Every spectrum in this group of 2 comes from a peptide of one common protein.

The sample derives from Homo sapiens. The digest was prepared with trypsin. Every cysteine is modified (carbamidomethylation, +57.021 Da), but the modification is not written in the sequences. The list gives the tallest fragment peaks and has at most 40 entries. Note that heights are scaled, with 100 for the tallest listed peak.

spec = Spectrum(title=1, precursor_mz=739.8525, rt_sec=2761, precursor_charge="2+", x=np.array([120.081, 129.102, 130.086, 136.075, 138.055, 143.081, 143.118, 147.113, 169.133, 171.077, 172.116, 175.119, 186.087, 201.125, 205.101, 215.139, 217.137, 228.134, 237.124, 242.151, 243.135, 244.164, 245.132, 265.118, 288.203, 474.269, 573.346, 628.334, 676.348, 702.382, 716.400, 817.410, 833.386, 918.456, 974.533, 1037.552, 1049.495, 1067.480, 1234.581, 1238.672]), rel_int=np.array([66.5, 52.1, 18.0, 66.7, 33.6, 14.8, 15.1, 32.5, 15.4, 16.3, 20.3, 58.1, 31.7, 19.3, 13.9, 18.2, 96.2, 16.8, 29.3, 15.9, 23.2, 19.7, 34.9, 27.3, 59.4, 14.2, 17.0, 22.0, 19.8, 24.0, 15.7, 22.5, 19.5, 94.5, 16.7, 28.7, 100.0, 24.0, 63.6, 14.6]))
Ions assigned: y1 = 175.119, int GQ = 186.087, a2 = 217.137, b2 = 245.132, y2 = 288.203, y4 = 474.269, y5 = 573.346, y6 = 702.382, y7 = 817.410, y8 = 918.456, y9 = 1049.495, y11 = 1234.581
Candidates:
1. MLGQMTDQ[Deamidated]VADLR [secure, 99%]

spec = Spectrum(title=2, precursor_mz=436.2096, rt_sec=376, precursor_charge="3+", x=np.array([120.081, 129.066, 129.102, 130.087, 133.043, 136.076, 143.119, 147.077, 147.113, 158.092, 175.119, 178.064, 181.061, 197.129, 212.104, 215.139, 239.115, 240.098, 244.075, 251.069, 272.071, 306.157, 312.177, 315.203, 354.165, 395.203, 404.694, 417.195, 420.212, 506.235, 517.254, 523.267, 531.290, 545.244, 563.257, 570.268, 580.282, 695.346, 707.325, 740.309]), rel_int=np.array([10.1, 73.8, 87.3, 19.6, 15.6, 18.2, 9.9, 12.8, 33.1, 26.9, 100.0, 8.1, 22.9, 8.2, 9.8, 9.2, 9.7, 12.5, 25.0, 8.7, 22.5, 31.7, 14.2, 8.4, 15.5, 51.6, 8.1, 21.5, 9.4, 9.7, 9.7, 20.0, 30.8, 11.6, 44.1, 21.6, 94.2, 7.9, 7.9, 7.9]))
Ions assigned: y1-NH3 = 158.092, y1 = 175.119, b2-H2O = 239.115, b2-NH3 = 240.098, y2 = 312.177, y5++ = 354.165, y6++ = 404.694, y4 = 570.268, y5 = 707.325
Candidates:
1. QQELTHQ[Deamidated]EHR [probable, 95%]

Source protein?
Vinculin (VCL, P18206).

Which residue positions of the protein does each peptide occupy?
QQELTHQEHR (179-188), MLGQMTDQVADLR (327-339).

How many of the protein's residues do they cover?
Out of 1134 residues, 23; that is 2%.